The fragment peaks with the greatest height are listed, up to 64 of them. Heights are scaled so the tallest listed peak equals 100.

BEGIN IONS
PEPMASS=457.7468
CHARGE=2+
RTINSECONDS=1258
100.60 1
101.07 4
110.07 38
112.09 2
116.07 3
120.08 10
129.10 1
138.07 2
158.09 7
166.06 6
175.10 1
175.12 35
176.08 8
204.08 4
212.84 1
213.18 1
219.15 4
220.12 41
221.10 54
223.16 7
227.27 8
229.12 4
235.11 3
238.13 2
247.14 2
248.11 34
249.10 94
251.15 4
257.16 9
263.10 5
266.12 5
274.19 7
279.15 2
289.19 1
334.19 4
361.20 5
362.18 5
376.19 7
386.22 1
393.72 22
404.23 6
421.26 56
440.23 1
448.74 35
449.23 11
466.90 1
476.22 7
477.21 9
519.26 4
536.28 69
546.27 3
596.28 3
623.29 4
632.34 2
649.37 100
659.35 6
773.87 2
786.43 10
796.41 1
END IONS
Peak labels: 175.12: y1 +R; 274.19: y2 +V; 421.26: y3 +F; 536.28: y4 +D; 649.37: y5 +I; 786.43: y6 +H; 393.72: y6^2; 266.12: b2 +QH; 158.09: y1-NH3; 257.16: y2-NH3; 404.23: y3-NH3; 519.26: y4-NH3; 632.34: y5-NH3; 248.11: b2-H2O; 249.10: b2-NH3; 361.20: b3-H2O; 362.18: b3-NH3; 476.22: b4-H2O; 477.21: b4-NH3; 623.29: b5-H2O; 101.07: a1; 238.13: a2; 448.74: parent-H2O^2; 449.23: parent-NH3^2; 219.15: int. FV-CO; 223.16: int. HI-CO; 229.12: int. ID; 235.11: int. DF-CO; 247.14: int. FV; 251.15: int. HI; 263.10: int. DF; 376.19: int. IDF; 110.07: H immonium; 112.09: R-NH3 immonium; 120.08: F immonium
Peptide call: QHIDFVR [near certain]
Mods: none
Mass error: +2.2 ppm
Share of listed intensity explained: 80%
Bond coverage: 6 of 6
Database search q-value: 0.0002
Observed mass: 913.479 Da
Specificity: one end was not made by the enzyme
Order not shown by the fragments: none

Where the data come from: Protease used: trypsin. Fragmentation mode: HCD.